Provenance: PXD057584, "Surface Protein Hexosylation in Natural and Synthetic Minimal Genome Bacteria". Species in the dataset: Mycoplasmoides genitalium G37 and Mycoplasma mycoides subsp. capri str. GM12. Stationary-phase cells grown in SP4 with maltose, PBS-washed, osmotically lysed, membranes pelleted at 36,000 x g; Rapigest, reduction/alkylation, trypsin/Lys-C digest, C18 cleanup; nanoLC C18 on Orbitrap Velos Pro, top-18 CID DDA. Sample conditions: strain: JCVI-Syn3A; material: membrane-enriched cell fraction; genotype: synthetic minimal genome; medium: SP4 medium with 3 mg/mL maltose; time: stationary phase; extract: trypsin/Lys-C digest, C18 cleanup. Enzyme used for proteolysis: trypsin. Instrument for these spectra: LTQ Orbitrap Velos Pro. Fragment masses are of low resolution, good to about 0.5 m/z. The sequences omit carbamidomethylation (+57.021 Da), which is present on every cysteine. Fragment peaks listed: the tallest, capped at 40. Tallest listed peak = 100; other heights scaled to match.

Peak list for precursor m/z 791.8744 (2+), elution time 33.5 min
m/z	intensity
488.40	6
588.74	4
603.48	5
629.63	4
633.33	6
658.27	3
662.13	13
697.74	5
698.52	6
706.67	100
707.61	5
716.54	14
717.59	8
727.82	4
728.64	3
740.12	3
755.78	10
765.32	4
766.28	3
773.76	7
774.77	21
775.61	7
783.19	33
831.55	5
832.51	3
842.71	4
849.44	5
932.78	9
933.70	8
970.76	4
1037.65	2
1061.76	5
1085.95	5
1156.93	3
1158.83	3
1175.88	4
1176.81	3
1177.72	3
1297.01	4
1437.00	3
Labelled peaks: y_4 488.40, y_5 603.48, y_6 716.54, y_7 831.55, y_8 932.78, y_9 1061.76, y_11++ 662.13, y_6-H2O 698.52, b_5-H2O 633.33, b_7-H2O 849.44, precursor-H2O++ 783.19, y_6 isotope 717.59, y_7 isotope 832.51
Plausible peptides:
#1 EMFNETDLDVNKK (prob. 0.99)
Modified residues: none
Formula: C67H107N17O25S
Monoisotopic mass: 1581.7345 Da
Bonds covered: 7 of 12
Measured neutral mass: 1581.734 Da
Residues whose order the peaks leave open: E1-M2, F3-N4, V10-K13